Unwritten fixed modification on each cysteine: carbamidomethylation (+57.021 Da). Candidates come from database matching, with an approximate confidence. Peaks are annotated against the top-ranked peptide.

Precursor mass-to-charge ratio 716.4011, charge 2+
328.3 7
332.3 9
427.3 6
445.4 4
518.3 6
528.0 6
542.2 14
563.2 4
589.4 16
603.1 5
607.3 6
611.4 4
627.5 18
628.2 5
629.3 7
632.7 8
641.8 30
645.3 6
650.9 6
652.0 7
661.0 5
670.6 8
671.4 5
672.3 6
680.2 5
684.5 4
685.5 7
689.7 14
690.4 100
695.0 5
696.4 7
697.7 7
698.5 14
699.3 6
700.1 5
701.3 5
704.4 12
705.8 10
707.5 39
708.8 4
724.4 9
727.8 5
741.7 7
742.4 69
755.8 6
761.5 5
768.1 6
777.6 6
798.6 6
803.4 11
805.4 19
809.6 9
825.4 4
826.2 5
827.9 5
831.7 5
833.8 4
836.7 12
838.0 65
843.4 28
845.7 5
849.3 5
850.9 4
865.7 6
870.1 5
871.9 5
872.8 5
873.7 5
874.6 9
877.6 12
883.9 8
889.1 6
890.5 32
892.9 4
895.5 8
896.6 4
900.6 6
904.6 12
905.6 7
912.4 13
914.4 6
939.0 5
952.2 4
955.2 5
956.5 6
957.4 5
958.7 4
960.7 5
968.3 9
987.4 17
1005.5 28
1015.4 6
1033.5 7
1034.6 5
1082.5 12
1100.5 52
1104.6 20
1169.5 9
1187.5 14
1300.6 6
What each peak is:
m/z 332.3: y3+ +SLL
m/z 589.4: y6+ +GSL
m/z 690.4: y7+ +T
m/z 803.4: y8+ +I
m/z 890.5: y9+ +S
m/z 1005.5: y10+ +D
m/z 1104.6: y11+ +V
m/z 542.2: b5+
m/z 629.3: b6+ +S
m/z 742.4: b7+ +I
m/z 843.4: b8+ +T
m/z 987.4: b10+ +GS
m/z 1100.5: b11+ +L
m/z 1187.5: b12+ +S
m/z 672.3: y7-H2O+
m/z 724.4: b7-H2O+
m/z 825.4: b8-H2O+
m/z 1082.5: b11-H2O+
m/z 1169.5: b12-H2O+
m/z 707.5: p-H2O++
Putative peptide: LDVVDSITGSLSLL 0.99
PTMs: none
Theoretical neutral mass: 1430.7868 Da
Mass error: +0.6 ppm
Share of listed intensity explained: 44%
Neutral mass: 1430.788 Da
Order not fixed by the main ion series: L1-V3, G9-S10

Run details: Species sampled: Magallana gigas. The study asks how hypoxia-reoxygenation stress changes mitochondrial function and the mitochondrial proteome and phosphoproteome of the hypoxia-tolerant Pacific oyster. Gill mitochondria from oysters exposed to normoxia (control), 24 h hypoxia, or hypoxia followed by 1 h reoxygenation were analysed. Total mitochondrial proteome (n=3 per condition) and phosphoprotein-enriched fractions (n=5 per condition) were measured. Sample details: material: gill mitochondria; extract: phosphoprotein-enriched mitochondrial proteins. Protease used: trypsin. Fragment tolerance: 0.5 m/z.